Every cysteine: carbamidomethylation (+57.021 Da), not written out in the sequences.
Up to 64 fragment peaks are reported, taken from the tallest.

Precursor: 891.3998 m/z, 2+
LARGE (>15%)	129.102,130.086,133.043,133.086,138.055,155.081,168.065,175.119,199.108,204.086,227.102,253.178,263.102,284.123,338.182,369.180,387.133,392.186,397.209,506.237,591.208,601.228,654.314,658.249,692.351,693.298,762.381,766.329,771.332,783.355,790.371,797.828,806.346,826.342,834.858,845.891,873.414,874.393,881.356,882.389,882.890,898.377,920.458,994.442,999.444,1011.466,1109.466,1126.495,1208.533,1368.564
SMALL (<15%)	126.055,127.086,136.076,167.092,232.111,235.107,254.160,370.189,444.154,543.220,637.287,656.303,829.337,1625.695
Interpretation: IGPECVDIDECRYR
Confidence: near certain, 99%
PTMs: only the fixed ones | Chemical formula: C73H116N22O26S2 | Calculated mass: 1780.7873 Da | Explained intensity: 68% | Protein match: EGF-containing fibulin-like extracellular matrix protein 2 (EFEMP2, O95967) | Location: 158-171 | Organism: Homo sapiens | Precursor neutral mass: 1780.785 Da | Residues the ladder does not order: P3-E4, C5-V6, C11-R12
Marked peaks: 834.86 y13++; 506.24 y7++; 806.35 y12++; 783.36 y5+; 1011.47 y7+; 882.89 prec-NH3++; 175.12 y1+; 1109.47 y8-NH3+; 693.30 y10++; 771.33 b7+; 227.10 internal PE; 881.36 y6-NH3+; 654.31 y4+; 387.13 internal PEC; 284.12 internal GPE; 601.23 internal PECVD; 1368.56 y10-NH3+; 1208.53 y9-NH3+; 155.08 internal GP; 994.44 y7-NH3+; 766.33 y5-NH3+; 338.18 y2+; 882.39 prec-H2O++; 826.34 y13-NH3++; 999.44 b9+; 199.11 internal PE-CO; 797.83 y12-NH3++; 1126.50 y8+; 133.04 C(cam) immonium; 397.21 b4+; 898.38 y6+; 656.30 b6+; 444.15 internal GPEC; 136.08 Y immonium; 637.29 y4-NH3+; 127.09 internal GP-CO

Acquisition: Sample from Homo sapiens. The sample: strain: primary adipose-derived stem cells; medium: StemPro E8 serum- and albumin-free medium; time: 24 h preconditioning; method: nanoUPLC C18 reversed phase, Q Exactive Plus, positive mode, label-free. Digest: trypsin. Fragmentation technique: HCD.